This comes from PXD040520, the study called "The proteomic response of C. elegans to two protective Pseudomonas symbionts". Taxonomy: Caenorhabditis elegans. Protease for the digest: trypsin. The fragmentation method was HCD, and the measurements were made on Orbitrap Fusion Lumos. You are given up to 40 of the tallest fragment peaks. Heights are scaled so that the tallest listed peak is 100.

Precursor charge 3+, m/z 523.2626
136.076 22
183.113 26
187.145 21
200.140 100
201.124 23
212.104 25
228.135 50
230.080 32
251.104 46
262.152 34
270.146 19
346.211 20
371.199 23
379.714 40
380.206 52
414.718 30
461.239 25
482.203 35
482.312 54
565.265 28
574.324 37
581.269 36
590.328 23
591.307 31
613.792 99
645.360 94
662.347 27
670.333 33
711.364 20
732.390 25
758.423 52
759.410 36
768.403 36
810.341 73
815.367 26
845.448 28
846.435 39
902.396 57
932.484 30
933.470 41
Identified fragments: y4+ at 346.211, y5+ at 461.239, y6+ at 574.324, y7+ at 645.360, b5+ at 482.203, b6+ at 581.269, b8+ at 810.341
Proposed sequence: GHTDAVNDIAIDAAGK
Confidence in the match: 90%
Molecular formula: C65H106N20O25
Monoisotopic mass: 1566.7638 Da
Error: +1.4 ppm
Intensity explained: 21%
Bond coverage: 7 of 15
Organism: Caenorhabditis elegans
Observed mass: 1566.766 Da
Residues whose order the peaks leave open: G1-A5, N7-D8, A13-K16